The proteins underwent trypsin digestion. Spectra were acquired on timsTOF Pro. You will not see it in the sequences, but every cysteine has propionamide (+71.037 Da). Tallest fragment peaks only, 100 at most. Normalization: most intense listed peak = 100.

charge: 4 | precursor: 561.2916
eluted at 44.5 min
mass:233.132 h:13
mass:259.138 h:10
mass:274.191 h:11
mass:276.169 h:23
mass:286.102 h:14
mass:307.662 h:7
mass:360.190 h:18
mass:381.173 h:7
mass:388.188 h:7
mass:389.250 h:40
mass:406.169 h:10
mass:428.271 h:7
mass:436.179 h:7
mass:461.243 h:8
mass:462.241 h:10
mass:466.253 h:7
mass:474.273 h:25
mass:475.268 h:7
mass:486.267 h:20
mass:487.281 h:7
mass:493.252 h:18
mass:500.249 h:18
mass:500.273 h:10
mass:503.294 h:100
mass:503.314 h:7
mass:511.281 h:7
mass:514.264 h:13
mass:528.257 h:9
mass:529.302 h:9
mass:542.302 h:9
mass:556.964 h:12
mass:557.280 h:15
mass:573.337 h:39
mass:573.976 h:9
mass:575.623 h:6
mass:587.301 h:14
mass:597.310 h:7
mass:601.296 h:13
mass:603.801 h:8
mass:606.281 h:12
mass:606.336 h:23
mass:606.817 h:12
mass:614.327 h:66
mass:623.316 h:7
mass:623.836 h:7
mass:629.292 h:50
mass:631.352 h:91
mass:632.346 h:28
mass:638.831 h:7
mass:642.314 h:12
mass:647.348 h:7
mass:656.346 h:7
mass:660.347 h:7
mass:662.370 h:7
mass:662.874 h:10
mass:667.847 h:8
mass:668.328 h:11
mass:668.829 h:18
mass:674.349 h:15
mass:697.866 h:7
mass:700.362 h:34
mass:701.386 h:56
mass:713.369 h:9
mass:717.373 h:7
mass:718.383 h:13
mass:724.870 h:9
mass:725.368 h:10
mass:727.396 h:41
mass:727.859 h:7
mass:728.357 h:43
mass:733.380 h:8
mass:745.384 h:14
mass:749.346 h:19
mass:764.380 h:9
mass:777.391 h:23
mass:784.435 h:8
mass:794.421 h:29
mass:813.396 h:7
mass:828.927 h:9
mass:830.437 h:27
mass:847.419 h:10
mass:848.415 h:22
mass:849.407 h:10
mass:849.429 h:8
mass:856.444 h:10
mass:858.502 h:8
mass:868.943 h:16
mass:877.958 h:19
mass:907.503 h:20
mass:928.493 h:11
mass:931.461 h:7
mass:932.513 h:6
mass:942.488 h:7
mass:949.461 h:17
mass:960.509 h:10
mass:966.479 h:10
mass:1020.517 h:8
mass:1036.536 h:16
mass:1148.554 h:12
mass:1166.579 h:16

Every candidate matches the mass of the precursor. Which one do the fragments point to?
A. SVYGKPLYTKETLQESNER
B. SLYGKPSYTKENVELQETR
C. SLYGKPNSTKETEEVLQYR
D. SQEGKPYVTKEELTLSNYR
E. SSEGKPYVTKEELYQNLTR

Choice E, SSEGKPYVTKEELYQNLTR. Matched fragment ions of the b and y series: 1 for A, 4 for B, 2 for C, 2 for D and 16 for E.

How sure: 99%
Assignments: {"y2": 276.17, "y3": 389.25, "y4": 503.29, "y5": 631.35, "y6": 794.42, "y7": 907.50, "y8": 1036.54, "y10 2+": 647.35, "y11 2+": 697.87, "y13 2+": 828.93, "b7": 749.35, "b8": 848.42, "b9": 949.46, "b11 2+": 603.80, "b12 2+": 668.33, "b13 2+": 724.87, "y2-NH3": 259.14, "y4-NH3": 486.27, "y5-NH3": 614.33, "y5-NH3 2+": 307.66, "y6-NH3": 777.39, "y9-NH3": 1148.55, "y10-NH3 2+": 638.83, "y14-NH3 2+": 868.94, "y15-H2O 2+": 932.51, "b3-H2O": 286.10, "b9-H2O": 931.46, "PYV internal": 360.19, "YQN internal": 406.17, "PYVT internal": 461.24, "KEEL internal": 500.27, "b12 2+ 13C": 668.83, "b13 2+ 13C": 725.37}